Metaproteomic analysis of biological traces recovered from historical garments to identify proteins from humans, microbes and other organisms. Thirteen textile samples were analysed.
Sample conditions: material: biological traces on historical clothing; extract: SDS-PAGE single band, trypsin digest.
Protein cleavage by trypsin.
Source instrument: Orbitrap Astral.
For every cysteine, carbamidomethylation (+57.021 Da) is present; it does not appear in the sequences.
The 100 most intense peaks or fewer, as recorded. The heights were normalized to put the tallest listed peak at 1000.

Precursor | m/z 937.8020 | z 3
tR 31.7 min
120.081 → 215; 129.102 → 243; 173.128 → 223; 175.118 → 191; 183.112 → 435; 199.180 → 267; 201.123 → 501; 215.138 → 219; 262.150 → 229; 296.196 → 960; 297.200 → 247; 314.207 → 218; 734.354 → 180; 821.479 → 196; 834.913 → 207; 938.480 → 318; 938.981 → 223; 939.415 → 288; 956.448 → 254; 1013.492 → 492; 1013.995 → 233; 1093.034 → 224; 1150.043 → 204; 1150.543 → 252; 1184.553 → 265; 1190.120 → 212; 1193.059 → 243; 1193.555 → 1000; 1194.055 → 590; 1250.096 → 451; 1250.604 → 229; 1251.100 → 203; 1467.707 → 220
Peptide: VTLISDSALEDSLAESLKFEGQSESR
Est. probability: 90%
Modified residues: none | Molecular formula: C119H195N31O47 | Share of listed intensity explained: 44%
Fragment ions: Imm-F 120.08; a2 173.13; y1 175.12; b2-H2O 183.11; b2 201.12; internal TL 215.14; y2 262.15; b3-H2O 296.20; b3-H2O iso1 297.20; b3 314.21; y13 2+ 734.35; y8 939.42; y17 2+ 956.45; y22 2+ 1193.06; y13 1467.71